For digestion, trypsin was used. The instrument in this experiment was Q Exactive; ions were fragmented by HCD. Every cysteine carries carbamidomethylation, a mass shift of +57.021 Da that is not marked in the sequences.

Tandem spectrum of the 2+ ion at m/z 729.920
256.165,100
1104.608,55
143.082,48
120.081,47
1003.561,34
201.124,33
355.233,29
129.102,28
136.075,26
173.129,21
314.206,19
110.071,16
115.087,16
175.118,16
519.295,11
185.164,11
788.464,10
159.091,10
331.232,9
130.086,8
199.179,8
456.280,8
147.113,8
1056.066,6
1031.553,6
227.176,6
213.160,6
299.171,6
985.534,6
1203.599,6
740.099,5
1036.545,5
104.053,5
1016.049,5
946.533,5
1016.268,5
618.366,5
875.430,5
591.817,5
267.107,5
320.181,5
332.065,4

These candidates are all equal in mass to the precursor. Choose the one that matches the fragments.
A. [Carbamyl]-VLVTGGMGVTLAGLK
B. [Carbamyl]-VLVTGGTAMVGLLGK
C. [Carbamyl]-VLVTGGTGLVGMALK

Selected: C, [Carbamyl]-VLVTGGTGLVGMALK.

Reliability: probable, 90%
Interpreted peaks: y1 at 147.113, y3 at 331.232, y5 at 519.295, y6 at 618.366, y8 at 788.464, y10 at 946.533, y11 at 1003.561, y12 at 1104.608, b1 at 143.082, b2 at 256.165, b3 at 355.233, b4 at 456.280, y1-H2O at 129.102, y1-NH3 at 130.086, y3-NH3 at 314.206, a1 at 115.087, int. VT-CO at 173.129, int. LV-CO at 185.164, int. VT at 201.124, int. LV at 213.160, imm(M) at 104.053